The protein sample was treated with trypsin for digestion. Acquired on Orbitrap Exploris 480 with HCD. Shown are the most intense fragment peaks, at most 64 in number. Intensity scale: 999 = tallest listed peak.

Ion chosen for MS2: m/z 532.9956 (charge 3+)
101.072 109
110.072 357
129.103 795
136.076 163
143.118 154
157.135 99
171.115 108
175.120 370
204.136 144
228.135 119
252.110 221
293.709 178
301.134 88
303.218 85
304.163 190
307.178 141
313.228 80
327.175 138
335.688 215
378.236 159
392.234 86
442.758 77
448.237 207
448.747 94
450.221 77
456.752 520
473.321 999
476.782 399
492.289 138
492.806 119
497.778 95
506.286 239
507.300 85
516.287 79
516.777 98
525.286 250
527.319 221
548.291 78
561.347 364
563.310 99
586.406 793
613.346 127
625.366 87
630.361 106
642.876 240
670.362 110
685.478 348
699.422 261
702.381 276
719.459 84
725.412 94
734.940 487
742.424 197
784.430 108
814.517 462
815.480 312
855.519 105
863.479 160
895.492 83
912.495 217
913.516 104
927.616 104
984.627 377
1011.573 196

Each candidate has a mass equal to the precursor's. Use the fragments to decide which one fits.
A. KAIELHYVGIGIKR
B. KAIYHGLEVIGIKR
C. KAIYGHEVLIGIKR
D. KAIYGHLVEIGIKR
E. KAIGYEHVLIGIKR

B - KAIYHGLEVIGIKR.

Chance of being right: 99%
Peak annotations:
110.072 imm(H)
136.076 imm(Y)
143.118 internal-GL-CO
171.115 internal-GL
175.120 y1
293.709 y5^2
303.218 y2
307.178 b5^2
313.228 b3
327.175 b6-NH3^2
335.688 b6^2
392.234 b7^2
448.237 b8-NH3^2
456.752 b8^2
473.321 y4
497.778 b9-NH3^2
506.286 b9^2
527.319 p-NH3^3
561.347 y10^2
586.406 y5
613.346 b5
642.876 y11^2
670.362 b6
685.478 y6
699.422 y12^2
734.940 y13^2
814.517 y7
912.495 b8
927.616 y8
984.627 y9
1011.573 b9